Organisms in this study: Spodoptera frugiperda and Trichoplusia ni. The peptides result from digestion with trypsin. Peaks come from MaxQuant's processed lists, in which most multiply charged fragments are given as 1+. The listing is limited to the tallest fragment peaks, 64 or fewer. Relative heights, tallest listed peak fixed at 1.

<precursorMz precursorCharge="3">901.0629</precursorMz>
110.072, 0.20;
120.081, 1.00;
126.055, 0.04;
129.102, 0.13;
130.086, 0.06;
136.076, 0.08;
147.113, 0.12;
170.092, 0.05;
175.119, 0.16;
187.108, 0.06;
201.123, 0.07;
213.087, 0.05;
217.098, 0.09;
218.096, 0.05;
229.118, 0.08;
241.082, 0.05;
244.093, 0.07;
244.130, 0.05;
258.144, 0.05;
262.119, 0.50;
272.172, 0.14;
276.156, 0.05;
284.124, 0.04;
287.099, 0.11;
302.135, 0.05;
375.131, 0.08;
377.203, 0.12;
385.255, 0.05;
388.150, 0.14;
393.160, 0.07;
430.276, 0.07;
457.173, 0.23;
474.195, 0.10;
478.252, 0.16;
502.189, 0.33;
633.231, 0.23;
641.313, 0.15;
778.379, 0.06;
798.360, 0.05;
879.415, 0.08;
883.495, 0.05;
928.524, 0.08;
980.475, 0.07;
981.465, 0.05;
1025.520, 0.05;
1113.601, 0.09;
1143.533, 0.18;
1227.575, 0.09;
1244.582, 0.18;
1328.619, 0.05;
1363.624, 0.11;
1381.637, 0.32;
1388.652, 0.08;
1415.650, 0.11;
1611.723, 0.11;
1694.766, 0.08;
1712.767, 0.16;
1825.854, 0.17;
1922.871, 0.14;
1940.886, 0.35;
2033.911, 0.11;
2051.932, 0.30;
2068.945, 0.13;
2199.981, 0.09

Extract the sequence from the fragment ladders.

Precursor (3+) at m/z 901.0629: neutral mass 2700.167 Da.

Here is the y series, read from the C-terminus and starting from water plus a proton (19.018):
y1 147.113: +128.095 = K
y2 276.156: +129.043 = E
y3 377.203: +101.047 = T
y4 478.252: +101.049 = T
y5 641.313: +163.061 = Y
y6 778.379: +137.066 = H
y7 879.415: +101.036 = T
y8 980.475: +101.060 = T
y9 1143.533: +163.058 = Y
y10 1244.582: +101.049 = T
y11 1381.637: +137.055 = H
y13 1611.723: +230.086 = a gap that could be E + T
y14 1712.767: +101.044 = T
y15 1825.854: +113.087 = L/I
y16 1940.886: +115.032 = D
y17 2068.945: +128.059 = Q
y18 2199.981: +131.036 = M
Intact peptide (MH+) less the final y ion: 501.19 = a stretch of undetermined residues

b series (read from the N-terminus; start 1.007, a proton):
b ion 241.082: +240.075 = a stretch of undetermined residues
b ion 388.150: +147.068 = F
b ion 502.189: +114.039 = N
b ion 633.231: +131.042 = M

Sequence with mass gaps: [240.075 Da]FNMQDLT[230.086 Da]HTYTTHYTTEK. L stands for leucine or isoleucine, which have the same mass.

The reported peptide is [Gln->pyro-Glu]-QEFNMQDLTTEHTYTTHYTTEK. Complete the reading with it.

- [Gln->pyro-Glu]-QE: calculated 240.075, observed 240.075
- TE: calculated 230.090, observed 230.086
Its calculated mass is 2700.165 Da, and the precursor gives 2700.167.

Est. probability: 99%
Assignments: 110.07 -> immonium H, 120.08 -> immonium F, 129.10 -> y1-H2O, 130.09 -> y1-NH3, 136.08 -> immonium Y, 147.11 -> y1, 201.12 -> DL-CO internal, 213.09 -> a2, 229.12 -> DL internal, 241.08 -> b2, 244.09 -> QD internal, 258.14 -> y2-H2O, 262.12 -> FN internal, 276.16 -> y2, 375.13 -> MQD internal, 377.20 -> y3, 388.15 -> b3, 393.16 -> FNM internal, 474.20 -> a4, 478.25 -> y4, 502.19 -> b4, 633.23 -> b5, 641.31 -> y5, 778.38 -> y6, 879.42 -> y7, 980.48 -> y8, 1143.53 -> y9, 1244.58 -> y10, 1363.62 -> y11-H2O, 1381.64 -> y11, 1611.72 -> y13, 1694.77 -> y14-H2O, 1712.77 -> y14, 1825.85 -> y15, 1922.87 -> y16-H2O, 1940.89 -> y16, 2051.93 -> y17-NH3, 2068.95 -> y17, 2199.98 -> y18